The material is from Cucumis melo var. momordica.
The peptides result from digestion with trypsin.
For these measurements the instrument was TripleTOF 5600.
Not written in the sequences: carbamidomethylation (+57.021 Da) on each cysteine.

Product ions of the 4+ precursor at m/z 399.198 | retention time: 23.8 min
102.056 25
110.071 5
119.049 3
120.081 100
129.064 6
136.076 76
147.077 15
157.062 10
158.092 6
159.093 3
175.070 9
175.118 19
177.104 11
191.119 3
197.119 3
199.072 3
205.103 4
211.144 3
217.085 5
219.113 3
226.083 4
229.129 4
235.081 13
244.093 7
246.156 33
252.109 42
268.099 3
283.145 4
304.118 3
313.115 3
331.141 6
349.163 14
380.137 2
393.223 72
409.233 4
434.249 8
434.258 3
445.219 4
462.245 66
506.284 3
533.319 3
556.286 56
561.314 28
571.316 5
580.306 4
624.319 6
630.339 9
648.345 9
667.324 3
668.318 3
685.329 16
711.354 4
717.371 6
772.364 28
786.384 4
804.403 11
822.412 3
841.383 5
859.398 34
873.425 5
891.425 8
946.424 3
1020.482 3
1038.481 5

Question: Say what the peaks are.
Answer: [(175.118, "y1"), (246.156, "y2"), (393.223, "y3"), (197.119, "y3++"), (556.286, "y4"), (685.329, "y5"), (772.364, "y6"), (859.398, "y7"), (946.424, "y8"), (252.109, "b2"), (349.163, "b3"), (462.245, "b4"), (561.314, "b5"), (648.345, "b6"), (822.412, "b8"), (1038.481, "b10"), (158.092, "y1-NH3"), (229.129, "y2-NH3"), (667.324, "y5-H2O"), (841.383, "y7-H2O"), (235.081, "b2-NH3"), (445.219, "b4-NH3"), (630.339, "b6-H2O"), (717.371, "b7-H2O"), (804.403, "b8-H2O"), (891.425, "b9-H2O"), (1020.482, "b10-H2O"), (434.249, "a4"), (533.319, "a5"), (147.077, "internal SS-CO"), (157.062, "internal SS-H2O"), (175.070, "internal SS"), (191.119, "internal FA-CO"), (211.144, "internal PL"), (219.113, "internal FA"), (102.056, "imm. E"), (110.071, "imm. H"), (120.081, "imm. F"), (136.076, "imm. Y")]

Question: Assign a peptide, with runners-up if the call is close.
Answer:
* NHPLVSSSSEYFAR: 99%

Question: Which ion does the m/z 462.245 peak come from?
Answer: The ion b4 gives the peak at m/z 462.245; it corresponds to the first 4 residues (NHPL), charge 1+.

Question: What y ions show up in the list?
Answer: y1, y2, y3, y4, y5, y6, y7 and y8.